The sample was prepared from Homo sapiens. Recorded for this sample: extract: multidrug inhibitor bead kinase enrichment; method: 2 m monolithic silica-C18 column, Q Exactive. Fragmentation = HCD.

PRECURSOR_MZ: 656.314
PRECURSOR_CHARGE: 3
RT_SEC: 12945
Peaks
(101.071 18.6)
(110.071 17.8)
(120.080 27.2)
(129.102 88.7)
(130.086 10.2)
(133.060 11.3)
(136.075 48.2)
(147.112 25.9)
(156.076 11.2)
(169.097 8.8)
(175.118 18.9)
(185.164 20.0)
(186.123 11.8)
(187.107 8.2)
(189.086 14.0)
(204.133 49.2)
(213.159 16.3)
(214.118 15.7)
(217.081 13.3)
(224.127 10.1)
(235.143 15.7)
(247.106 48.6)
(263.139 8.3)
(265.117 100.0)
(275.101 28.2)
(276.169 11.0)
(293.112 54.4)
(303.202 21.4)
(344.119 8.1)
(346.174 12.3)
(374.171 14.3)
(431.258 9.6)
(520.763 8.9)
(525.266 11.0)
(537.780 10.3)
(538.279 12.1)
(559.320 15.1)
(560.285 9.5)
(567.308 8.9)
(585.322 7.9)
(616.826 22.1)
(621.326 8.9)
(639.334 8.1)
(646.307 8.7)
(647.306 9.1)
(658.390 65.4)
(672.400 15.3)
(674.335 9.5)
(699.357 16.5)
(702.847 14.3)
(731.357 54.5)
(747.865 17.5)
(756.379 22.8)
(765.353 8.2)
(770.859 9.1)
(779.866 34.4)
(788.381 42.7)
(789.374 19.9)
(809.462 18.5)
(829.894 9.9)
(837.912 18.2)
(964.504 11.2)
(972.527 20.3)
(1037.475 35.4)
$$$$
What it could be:
1) EYVNGGDLM[+15.9949]YHIQQVGK	confident
Mods: oxidation on M9 | Chemical formula: C86H131N23O28S | Theoretical neutral mass: 1965.9255 Da | Source protein: Protein kinase C alpha type (PRKCA, P17252) | Taxon: Homo sapiens | Observed mass: 1965.920 Da | Order taken from the database: E1-Y2
Fragment matches:
ion	m/z
y1	147.112
y2	204.133
y3	303.202
y4	431.258
y5	559.320
y6	672.400
y7	809.462
y8	972.527
y9^2	560.285
y10^2	616.826
y11^2	674.335
y12^2	702.847
y13^2	731.357
y14^2	788.381
y15^2	837.912
b2	293.112
y1-H2O	129.102
y1-NH3	130.086
y2-H2O	186.123
y2-NH3	187.107
y13-CH4SO^2	699.357
y14-CH4SO^2	756.379
y14-NH3^2	779.866
b2-H2O	275.101
b3-H2O	374.171
a2	265.117
internal-VN	214.118
internal-YV-CO	235.143
internal-YV	263.139
internal-NGGD	344.119
imm. Q	101.071
imm. H	110.071
imm. Y	136.075